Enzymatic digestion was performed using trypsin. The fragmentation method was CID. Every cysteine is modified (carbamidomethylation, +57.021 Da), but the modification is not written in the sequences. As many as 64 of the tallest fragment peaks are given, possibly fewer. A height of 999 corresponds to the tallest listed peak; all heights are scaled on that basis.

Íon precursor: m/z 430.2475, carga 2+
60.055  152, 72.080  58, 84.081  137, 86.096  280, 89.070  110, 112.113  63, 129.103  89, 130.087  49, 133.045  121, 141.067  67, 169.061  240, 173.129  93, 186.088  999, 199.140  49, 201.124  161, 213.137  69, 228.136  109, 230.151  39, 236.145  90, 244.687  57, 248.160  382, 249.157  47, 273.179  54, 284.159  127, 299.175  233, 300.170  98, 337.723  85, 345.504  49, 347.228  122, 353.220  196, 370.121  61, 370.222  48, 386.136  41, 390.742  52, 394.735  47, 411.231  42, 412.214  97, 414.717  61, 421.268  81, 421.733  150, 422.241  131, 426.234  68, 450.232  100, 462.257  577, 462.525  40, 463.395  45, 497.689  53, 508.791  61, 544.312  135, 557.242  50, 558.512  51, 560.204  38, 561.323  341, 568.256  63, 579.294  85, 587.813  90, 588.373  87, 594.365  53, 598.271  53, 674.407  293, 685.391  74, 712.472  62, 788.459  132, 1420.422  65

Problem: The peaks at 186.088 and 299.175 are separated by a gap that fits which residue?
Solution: Gap of 113.087 observed, consistent with residue mass 113.084 for leucine or isoleucine (L/I).

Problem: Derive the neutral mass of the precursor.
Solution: Neutral mass: 858.480 Da; formula: (m/z − 1.00728) × 2.

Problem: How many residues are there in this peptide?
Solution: It has 8 residues.

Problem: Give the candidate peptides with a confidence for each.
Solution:
  ANLVDVTK, probability 99%

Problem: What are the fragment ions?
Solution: 72.080 = immonium V, 84.081 = immonium K-NH3, 86.096 = immonium L/I, 129.103 = y1-H2O, 130.087 = y1-NH3, 169.061 = b2-NH3, 173.129 = internal VT-CO, 186.088 = b2, 201.124 = internal VT, 228.136 = internal NL, 230.151 = y2-H2O, 248.160 = y2, 299.175 = b3, 347.228 = y3, 394.735 = y7++, 421.733 = p-NH3++, 462.257 = y4, 561.323 = y5, 674.407 = y6, 788.459 = y7

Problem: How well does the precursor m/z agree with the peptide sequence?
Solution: Error -0.7 ppm vs. calculated m/z 430.2478.

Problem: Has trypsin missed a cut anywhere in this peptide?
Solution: Count: 0.